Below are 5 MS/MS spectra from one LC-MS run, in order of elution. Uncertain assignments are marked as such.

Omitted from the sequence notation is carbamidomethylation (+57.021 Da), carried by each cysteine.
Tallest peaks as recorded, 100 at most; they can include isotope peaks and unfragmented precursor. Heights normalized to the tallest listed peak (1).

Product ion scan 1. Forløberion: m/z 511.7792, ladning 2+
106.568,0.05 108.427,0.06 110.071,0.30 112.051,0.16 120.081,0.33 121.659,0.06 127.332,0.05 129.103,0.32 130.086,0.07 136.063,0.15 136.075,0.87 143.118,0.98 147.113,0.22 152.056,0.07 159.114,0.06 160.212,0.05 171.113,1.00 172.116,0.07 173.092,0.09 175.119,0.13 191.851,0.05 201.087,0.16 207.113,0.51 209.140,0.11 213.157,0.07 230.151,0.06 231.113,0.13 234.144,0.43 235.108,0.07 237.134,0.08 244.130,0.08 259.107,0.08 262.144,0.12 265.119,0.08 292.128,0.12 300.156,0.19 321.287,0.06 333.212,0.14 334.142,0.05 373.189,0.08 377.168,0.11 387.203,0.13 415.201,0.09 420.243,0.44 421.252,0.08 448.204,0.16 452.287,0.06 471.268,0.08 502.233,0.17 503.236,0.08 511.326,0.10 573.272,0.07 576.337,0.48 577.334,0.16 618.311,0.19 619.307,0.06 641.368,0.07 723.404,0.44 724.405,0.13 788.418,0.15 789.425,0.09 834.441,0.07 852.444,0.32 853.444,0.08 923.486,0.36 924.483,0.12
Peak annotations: 147.113 = y1 | 234.144 = y2 | 333.212 = y3 | 420.243 = y4 | 576.337 = y6 | 723.404 = y7 | 852.444 = y8 | 923.486 = y9 | 171.113 = b2 | 300.156 = b3 | 129.103 = y1-H2O | 130.086 = y1-NH3 | 834.441 = y8-H2O | 143.118 = a2 | 173.092 = internal AE-CO | 201.087 = internal AE | 244.130 = internal GVS | 334.142 = internal EFG | 120.081 = immonium F | 172.116 = b2 isotope | 724.405 = y7 isotope | 853.444 = y8 isotope | 924.483 = y9 isotope
Peptide call: VAEFGVSVSK
Certainty: 99%
Alternative assignments: -
Error: -0.6 ppm
Protein's organism: Cupriavidus metallidurans
Apparently also in the isolation window: AYGLGIADDK [z=2] - 235.108 = b2 | 292.128 = b3 | 377.168 = y3 | 448.204 = y4 | 618.311 = y6 | 788.418 = y8

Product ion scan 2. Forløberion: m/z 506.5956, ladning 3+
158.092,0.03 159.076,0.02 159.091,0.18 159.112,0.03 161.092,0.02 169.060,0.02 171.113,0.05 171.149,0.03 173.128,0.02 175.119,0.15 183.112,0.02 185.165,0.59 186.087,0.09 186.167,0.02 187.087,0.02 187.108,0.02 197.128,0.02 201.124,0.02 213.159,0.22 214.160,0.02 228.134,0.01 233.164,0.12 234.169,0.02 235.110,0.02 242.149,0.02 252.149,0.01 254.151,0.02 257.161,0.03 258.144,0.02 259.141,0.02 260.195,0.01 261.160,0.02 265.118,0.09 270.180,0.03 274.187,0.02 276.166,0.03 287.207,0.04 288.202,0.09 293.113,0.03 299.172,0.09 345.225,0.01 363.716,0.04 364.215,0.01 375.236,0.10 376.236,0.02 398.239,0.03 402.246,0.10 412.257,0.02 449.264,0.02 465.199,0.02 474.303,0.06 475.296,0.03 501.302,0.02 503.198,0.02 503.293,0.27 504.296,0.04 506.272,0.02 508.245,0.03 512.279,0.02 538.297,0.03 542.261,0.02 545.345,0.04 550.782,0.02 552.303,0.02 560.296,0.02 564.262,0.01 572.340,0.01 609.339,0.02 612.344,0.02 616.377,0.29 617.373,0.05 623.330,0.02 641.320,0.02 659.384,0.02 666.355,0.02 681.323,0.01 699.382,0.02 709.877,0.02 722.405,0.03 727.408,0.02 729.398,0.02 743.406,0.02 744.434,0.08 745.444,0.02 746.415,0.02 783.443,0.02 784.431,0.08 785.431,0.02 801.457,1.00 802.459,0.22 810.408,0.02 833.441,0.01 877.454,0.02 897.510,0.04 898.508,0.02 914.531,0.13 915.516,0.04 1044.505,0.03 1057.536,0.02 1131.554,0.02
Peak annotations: 175.119 = y1 | 276.166 = y2 | 375.236 = y3 | 474.303 = y4 | 545.345 = y5 | 659.384 = y6 | 746.415 = y7 | 877.454 = y8 | 560.296 = y10++ | 512.279 = b5 | 641.320 = b6 | 158.092 = y1-NH3 | 259.141 = y2-NH3 | 376.236 = y3 isotope
Peptide call: AAQQLEMSNAVVTR
Certainty: 90%
Alternative assignments: -
Error: -1.2 ppm
Protein's organism: Cupriavidus metallidurans
Apparently also in the isolation window: VLGQLTGAVR [z=2] - 213.159 = b2 | 270.180 = b3 | 274.187 = y2 | 345.225 = y3 | 398.239 = b4 | 402.246 = y4 | 503.293 = y5 | 616.377 = y6 | 744.434 = y7 | 801.457 = y8

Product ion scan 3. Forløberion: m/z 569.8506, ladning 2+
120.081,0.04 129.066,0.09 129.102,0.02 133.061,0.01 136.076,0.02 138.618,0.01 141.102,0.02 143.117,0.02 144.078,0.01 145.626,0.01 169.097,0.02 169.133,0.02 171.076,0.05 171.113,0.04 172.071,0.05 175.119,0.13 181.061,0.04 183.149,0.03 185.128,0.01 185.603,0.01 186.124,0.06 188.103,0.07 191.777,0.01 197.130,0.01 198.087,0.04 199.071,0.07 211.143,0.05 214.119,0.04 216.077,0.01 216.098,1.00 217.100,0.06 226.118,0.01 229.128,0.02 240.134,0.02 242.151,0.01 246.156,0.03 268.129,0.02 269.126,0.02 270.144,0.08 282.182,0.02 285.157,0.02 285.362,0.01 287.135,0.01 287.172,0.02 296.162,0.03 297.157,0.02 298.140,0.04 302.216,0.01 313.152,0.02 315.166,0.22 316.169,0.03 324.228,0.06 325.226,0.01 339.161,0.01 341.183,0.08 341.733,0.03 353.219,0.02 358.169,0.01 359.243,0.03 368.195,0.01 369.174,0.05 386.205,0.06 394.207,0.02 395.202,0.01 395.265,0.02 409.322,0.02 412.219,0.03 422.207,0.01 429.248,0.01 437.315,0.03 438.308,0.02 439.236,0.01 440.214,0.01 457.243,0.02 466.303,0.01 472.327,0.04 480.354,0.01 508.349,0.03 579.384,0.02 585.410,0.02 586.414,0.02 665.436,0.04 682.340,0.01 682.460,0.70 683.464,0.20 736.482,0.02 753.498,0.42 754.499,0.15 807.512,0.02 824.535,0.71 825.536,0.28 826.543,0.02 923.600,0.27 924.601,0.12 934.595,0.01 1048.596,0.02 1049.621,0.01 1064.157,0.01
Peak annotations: 175.119 = y1 | 246.156 = y2 | 359.243 = y3 | 472.327 = y4 | 585.410 = y5 | 682.460 = y6 | 341.733 = y6++ | 753.498 = y7 | 824.535 = y8 | 923.600 = y9 | 216.098 = b2 | 315.166 = b3 | 386.205 = b4 | 457.243 = b5 | 229.128 = y2-NH3 | 665.436 = y6-NH3 | 807.512 = y8-NH3 | 198.087 = b2-H2O | 199.071 = b2-NH3 | 297.157 = b3-H2O | 298.140 = b3-NH3 | 368.195 = b4-H2O | 369.174 = b4-NH3 | 439.236 = b5-H2O | 440.214 = b5-NH3 | 188.103 = a2 | 287.172 = a3 | 429.248 = a5 | 141.102 = internal AP-CO | 143.117 = internal VA-CO | 169.097 = internal AP | 171.113 = internal VA | 183.149 = internal PL-CO | 185.128 = internal LA | 186.124 = internal NV-CO | 211.143 = internal PL | 214.119 = internal NV | 240.134 = internal AAP | 242.151 = internal VAA | 282.182 = internal APL | 285.157 = internal NVA | 324.228 = internal PLL | 353.219 = internal AAPL | 395.265 = internal APLL | 437.315 = internal PLLL | 508.349 = internal PLLLA | 217.100 = b2 isotope | 316.169 = b3 isotope | 683.464 = y6 isotope | 754.499 = y7 isotope | 825.536 = y8 isotope | 826.543 = y8 2nd isotope | 924.601 = y9 isotope
Peptide call: TNVAAPLLLAR
Certainty: 99%
Alternative assignments: -
Error: -0.3 ppm
Protein's organism: Cupriavidus metallidurans

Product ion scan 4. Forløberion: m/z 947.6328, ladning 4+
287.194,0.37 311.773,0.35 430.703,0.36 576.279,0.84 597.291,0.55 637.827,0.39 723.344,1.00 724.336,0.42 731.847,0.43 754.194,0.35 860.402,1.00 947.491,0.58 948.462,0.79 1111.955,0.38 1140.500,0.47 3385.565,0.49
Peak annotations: 576.279 = y5 | 723.344 = y6 | 860.402 = y7 | 430.703 = y7++ | 597.291 = y10++ | 731.847 = y13++ | 1111.955 = y19++
Peptide call: FVLMNTEGHDCGM(+15.99)GPCNNDCGPDGYLHFSQADR
Certainty: 30%
Alternative assignments: FVLM(+15.99)NTEGHDCGMGPCNNDCGPDGYLHFSQADR [30%]
The fragments leave the site open.

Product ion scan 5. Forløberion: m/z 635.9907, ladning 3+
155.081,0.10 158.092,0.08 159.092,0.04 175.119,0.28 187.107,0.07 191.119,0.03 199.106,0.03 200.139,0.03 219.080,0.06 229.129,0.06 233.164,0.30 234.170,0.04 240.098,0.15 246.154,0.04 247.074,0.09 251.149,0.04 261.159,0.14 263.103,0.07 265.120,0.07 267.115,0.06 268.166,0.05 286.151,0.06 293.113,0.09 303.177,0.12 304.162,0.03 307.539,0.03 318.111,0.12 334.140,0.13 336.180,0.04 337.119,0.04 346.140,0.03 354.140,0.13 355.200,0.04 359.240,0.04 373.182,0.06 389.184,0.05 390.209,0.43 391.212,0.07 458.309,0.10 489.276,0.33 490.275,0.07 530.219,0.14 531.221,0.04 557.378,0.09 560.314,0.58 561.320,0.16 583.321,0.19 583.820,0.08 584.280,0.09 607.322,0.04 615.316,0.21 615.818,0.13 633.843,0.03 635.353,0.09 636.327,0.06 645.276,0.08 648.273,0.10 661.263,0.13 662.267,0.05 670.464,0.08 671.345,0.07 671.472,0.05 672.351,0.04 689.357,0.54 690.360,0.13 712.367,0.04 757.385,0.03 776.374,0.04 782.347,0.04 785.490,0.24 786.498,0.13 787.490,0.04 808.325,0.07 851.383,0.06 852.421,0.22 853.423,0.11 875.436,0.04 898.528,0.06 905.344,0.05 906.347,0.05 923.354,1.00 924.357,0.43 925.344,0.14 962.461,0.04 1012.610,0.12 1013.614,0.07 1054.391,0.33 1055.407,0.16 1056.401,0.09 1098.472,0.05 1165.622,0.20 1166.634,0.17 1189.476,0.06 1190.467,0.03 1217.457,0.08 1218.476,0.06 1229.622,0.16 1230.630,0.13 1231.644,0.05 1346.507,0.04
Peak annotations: 175.119 = y1 | 648.273 = y5 | 776.374 = y6 | 875.436 = y7 | 962.461 = y8 | 1229.622 = y11 | 615.316 = y11++ | 261.159 = b2 | 158.092 = y1-NH3 | 584.280 = y5-CH4SO | 712.367 = y6-CH4SO | 1165.622 = y11-CH4SO | 583.321 = y11-CH4SO++ | 233.164 = a2 | 234.170 = a2 isotope | 583.820 = y11-CH4SO++ isotope | 615.818 = y11++ isotope | 1166.634 = y11-CH4SO isotope | 1230.630 = y11 isotope
Peptide call: IFADMVPGISVKPDNM(+15.99)R
Certainty: 90%
Alternative assignments: -
Error: +0.7 ppm
Protein's organism: Cupriavidus metallidurans
Apparently also in the isolation window: EREDMFDMYEAVSGAR [z=3] - 246.154 = y2 | 286.151 = b2 | 303.177 = y3 | 390.209 = y4 | 489.276 = y5 | 530.219 = b4 | 560.314 = y6 | 689.357 = y7 | 808.325 = b6 | 852.421 = y8 | 923.354 = b7 | 1054.391 = b8 | 1217.457 = b9

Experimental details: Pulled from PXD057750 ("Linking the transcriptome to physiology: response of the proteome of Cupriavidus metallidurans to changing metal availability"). The specimen is from Cupriavidus metallidurans CH34. Conditions of this sample: medium: Tris-buffered mineral salt medium with sodium gluconate. Enzyme used for proteolysis: trypsin. The measurements used Orbitrap Exploris 480 as the mass spectrometer and HCD for fragmentation.